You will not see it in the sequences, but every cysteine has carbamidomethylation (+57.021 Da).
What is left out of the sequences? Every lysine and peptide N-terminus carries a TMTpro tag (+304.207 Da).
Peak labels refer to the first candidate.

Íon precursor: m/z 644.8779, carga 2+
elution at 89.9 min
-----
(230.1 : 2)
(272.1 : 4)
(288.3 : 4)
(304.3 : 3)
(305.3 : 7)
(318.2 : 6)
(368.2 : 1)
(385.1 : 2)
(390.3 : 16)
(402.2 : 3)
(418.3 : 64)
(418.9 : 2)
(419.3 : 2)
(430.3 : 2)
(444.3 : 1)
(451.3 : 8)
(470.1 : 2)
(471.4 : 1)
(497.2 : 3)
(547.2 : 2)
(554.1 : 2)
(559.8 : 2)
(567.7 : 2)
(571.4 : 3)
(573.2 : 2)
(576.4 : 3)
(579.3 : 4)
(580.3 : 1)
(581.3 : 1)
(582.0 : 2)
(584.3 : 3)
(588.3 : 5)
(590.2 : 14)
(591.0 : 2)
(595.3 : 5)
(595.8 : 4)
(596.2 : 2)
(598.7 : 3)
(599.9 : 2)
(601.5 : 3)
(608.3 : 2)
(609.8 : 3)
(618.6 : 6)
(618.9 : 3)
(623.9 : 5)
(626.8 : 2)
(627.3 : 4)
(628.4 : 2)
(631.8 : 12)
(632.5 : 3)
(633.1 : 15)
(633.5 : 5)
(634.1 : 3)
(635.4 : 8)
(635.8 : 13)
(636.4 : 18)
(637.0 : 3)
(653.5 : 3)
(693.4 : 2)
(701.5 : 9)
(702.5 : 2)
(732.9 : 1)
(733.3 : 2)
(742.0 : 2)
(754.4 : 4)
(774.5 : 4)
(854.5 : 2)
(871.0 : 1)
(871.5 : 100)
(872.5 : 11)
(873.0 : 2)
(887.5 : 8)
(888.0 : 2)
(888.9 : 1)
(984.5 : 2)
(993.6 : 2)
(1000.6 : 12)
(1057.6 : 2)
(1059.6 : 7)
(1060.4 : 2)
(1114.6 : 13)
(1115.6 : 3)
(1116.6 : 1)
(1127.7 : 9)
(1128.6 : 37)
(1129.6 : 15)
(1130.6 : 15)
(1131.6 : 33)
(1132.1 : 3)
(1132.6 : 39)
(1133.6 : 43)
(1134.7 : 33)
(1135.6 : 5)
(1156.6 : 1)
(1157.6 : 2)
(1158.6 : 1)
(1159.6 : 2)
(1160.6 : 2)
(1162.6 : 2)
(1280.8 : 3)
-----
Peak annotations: 871.5: y6, 418.3: b1, 390.3: a1, 635.8: prec-H2O++, 1114.6: b6, 1000.6: b5, 872.5: y6 M+1, 701.5: b3, 887.5: b4, 588.3: y4, 774.5: y5, 272.1: y2-NH3, 1115.6: b6 M+1, 571.4: y4-NH3, 402.2: y3, 854.5: y6-NH3, 702.5: b3 M+1
Match: LPWWLNR, probability 99%
Mods: only the fixed ones | Theoretical neutral mass: 1287.7413 Da | Matched intensity: 36% | Bond coverage: 6 of 6 | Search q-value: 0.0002 | Measured neutral mass: 1287.741 Da

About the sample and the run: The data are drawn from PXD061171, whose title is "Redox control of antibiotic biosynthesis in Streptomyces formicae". Sample organism: Streptomyces formicae. Conditions of this sample: material: whole-cell biomass; medium: SFM agar; time: 5 days growth. Digestion protease: trypsin. MS/MS on Orbitrap Eclipse, fragmentation by CID. Fragments were measured at unit resolution, so match them within 0.5 m/z.